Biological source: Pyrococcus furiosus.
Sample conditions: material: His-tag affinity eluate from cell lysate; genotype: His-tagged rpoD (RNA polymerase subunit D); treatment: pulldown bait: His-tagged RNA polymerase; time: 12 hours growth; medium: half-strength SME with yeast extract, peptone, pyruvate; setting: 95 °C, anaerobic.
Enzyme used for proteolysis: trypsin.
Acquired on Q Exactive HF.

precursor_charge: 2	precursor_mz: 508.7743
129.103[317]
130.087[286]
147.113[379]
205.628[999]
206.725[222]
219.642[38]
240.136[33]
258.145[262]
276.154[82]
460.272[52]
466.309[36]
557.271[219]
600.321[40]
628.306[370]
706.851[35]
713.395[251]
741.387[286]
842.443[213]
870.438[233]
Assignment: RAAEEALEK (near certain, 99%)
Modifications: none; Molecular formula: C42H73N13O16; Precursor error: +4.2 ppm; Intensity explained: 68%; Bond coverage: 4 of 8; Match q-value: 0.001; From protein: Small ribosomal subunit protein uS11 (rps11, Q8U0E3); Taxon: Pyrococcus furiosus; Precursor neutral mass: 1015.534 Da; Order not shown by the fragments: R1-E5
Peak identities: 129.103 y(1)-18, 130.087 y(1)-17, 147.113 y(1), 258.145 y(2)-18, 276.154 y(2), 460.272 y(4), 557.271 b(5), 628.306 b(6), 713.395 a(7), 741.387 b(7), 842.443 a(8), 870.438 b(8)